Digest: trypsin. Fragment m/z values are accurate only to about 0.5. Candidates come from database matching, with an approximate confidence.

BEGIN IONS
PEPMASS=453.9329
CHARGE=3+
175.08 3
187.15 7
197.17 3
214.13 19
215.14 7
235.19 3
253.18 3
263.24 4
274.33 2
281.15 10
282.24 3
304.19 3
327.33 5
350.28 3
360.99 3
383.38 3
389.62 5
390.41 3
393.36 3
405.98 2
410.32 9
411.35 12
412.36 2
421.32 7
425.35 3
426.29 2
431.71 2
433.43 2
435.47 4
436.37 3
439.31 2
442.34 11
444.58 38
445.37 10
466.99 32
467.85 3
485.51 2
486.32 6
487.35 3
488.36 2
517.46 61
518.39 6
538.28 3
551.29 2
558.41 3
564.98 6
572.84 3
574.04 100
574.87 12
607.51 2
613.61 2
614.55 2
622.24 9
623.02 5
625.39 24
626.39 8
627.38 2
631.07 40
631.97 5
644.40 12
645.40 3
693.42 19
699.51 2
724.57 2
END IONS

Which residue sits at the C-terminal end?
K, lysine.

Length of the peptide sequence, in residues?
It contains 12 residues.

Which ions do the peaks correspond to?
y8(2+) (466.99) | y9(2+) +T (517.46) | y10(2+) +I (574.04) | y11(2+) +N (631.07) | b2 +VN (214.13) | b3 +I (327.33) | b4-NH3 (411.35) | y7(2+) or b4-H2O (410.32) | b4-NH3 isotope (412.36)

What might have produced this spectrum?
VNITIVNTTKEK (prob. 0.99)

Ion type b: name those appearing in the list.
b2 and b3.

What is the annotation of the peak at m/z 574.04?
The ion at m/z 574.04 is y10(2+), corresponding to the last 10 residues (ITIVNTTKEK), charge 2+.